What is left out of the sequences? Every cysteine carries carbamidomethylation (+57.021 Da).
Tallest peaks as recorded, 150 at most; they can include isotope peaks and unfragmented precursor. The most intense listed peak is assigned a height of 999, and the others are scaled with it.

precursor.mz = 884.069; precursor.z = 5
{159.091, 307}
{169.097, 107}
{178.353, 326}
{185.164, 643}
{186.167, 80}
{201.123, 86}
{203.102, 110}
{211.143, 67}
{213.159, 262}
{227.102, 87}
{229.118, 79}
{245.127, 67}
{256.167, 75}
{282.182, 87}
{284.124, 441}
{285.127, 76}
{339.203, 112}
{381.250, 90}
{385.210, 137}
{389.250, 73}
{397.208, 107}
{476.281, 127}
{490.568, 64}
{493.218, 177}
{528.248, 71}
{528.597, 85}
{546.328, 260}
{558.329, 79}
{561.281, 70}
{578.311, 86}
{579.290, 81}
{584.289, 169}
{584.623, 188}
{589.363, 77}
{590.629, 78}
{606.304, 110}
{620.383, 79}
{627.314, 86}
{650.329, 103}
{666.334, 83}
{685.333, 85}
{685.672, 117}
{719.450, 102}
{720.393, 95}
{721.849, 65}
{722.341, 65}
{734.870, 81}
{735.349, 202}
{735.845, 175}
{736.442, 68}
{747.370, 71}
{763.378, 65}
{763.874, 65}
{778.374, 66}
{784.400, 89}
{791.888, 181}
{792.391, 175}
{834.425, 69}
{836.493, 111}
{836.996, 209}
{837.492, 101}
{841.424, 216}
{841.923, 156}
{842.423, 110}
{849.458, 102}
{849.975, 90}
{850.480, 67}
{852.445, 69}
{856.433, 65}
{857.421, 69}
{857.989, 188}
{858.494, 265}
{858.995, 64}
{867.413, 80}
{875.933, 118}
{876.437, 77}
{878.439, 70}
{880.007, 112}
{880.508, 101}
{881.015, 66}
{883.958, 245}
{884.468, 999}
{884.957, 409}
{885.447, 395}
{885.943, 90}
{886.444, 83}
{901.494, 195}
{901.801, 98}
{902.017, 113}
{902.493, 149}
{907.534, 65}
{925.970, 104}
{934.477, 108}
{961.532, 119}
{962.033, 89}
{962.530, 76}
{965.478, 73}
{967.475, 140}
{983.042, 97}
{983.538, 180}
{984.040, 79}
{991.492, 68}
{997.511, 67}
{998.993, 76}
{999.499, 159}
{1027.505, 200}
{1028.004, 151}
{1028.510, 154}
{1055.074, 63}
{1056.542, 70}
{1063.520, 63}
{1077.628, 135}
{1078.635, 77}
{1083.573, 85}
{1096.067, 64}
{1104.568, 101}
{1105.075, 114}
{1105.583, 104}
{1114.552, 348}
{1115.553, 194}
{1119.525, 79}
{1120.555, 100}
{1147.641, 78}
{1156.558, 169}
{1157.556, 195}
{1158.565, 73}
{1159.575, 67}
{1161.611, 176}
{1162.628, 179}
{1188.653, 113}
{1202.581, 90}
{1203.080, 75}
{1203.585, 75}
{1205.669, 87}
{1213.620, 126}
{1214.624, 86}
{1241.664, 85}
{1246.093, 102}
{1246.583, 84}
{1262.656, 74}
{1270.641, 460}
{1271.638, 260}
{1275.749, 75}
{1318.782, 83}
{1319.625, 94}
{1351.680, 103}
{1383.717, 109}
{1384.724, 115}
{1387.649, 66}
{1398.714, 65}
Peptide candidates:
1. VLPADPFVINHPDEHLVSVEGWYSPEGIIQGIK(carb)FISNKK, probability 35%
Observed mass: 4415.309 Da
Interpreted peaks:
  159.091 immonium W
  185.164 a2
  186.167 a2 isotope
  213.159 b2
  282.182 int. LPA
  284.124 int. PAD
  285.127 int. PAD isotope
  381.250 b4
  389.250 y3
  397.208 int. LPAD
  476.281 y4
  528.248 int. PADPF
  561.281 b15^3
  589.363 y5
  627.314 int. PADPFV
  736.442 y6
  841.424 b15^2
  841.923 b15^2 isotope
  842.423 b15^2 2nd isotope
  857.989 y15^2
  858.494 y15^2 isotope
  858.995 y15^2 2nd isotope
  901.494 y16^2
  907.534 y7
  983.042 y17^2
  983.538 y17^2 isotope
  984.040 y17^2 2nd isotope
  1077.628 y9
  1078.635 y9 isotope
  1096.067 b20-H2O^2
  1188.653 y10-NH3
  1318.782 y11
  1351.680 b24^2
  1398.714 b13-NH3

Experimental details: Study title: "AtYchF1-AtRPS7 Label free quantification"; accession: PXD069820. Origin (species): Arabidopsis thaliana. Sample conditions: material: whole seedlings; time: 11 days old. Cleaved with trypsin. The fragmentation method was HCD, and the measurements were made on Orbitrap Fusion Lumos.